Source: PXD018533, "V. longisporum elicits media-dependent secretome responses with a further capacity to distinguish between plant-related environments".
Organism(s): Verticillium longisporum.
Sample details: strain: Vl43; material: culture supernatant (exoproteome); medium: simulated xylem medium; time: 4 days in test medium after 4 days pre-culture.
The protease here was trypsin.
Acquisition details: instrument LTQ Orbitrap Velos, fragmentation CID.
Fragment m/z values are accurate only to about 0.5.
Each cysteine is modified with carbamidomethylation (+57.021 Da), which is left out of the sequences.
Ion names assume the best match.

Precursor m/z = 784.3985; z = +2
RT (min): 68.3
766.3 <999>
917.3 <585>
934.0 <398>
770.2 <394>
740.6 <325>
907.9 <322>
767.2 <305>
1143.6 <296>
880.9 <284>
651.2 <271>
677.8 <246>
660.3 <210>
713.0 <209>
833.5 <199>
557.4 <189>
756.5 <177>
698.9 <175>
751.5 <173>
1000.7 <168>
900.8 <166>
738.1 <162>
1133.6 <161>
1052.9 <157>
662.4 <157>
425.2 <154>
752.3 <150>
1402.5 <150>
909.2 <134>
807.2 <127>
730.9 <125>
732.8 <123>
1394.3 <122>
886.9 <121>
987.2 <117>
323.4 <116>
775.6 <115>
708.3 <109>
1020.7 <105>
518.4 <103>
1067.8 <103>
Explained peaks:
ion	m/z
y5	660.3
y8	917.3
y10	1143.6
b4	425.2
b6	651.2
b13	1402.5
p-H2O²⁺	775.6
Top candidate: DVPIILSGLDYDTF - 0.40
Precursor neutral mass: 1566.782 Da